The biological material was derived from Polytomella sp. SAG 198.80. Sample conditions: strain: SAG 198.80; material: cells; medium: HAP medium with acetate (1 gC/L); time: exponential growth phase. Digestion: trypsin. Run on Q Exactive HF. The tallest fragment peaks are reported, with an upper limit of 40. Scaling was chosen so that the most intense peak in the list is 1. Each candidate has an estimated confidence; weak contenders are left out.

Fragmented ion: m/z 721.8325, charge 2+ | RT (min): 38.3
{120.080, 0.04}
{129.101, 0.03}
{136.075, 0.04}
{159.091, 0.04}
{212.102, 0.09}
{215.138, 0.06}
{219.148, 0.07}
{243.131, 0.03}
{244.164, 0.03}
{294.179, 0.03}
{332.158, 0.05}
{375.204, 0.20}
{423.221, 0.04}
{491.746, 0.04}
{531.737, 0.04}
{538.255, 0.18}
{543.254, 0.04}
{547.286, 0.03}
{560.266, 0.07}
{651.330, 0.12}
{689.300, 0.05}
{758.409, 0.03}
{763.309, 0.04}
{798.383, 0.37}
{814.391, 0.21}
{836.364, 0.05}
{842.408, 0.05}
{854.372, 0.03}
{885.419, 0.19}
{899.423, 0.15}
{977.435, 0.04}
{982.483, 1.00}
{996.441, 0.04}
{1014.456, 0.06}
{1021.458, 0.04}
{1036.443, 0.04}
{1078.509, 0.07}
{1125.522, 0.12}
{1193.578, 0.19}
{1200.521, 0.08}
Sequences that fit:
1. LEWDTPYYPMK 99%
Modifications: none; Molecular formula: C69H95N13O19S; Calculated monoisotopic mass: 1441.6588 Da; Share of listed intensity explained: 32%; Bonds covered: 6 of 10; Source protein: UDP-glucose 6-dehydrogenase (PPAR00522_LOCUS13861, A0A7S0YIZ8); Protein positions: 382-392; Residues whose order the peaks leave open: L1-E2, P6-Y7, P9-K11
Fragment annotation: y6 = 798.38, y3 = 375.20, y4 = 538.26, y7 = 899.42, y9 = 1200.52, y8 = 1014.46, a2 = 215.14, immonium W = 159.09, y8-18 = 996.44, immonium Y = 136.08, y1-18 = 129.10, b2 = 243.13
Likely also present: FVPNPAYIDEFK (2+, m/z 720.36): y2 = 294.18, y3 = 423.22, y5 = 651.33, y6 = 814.39, y8 = 982.48, y10 = 1193.58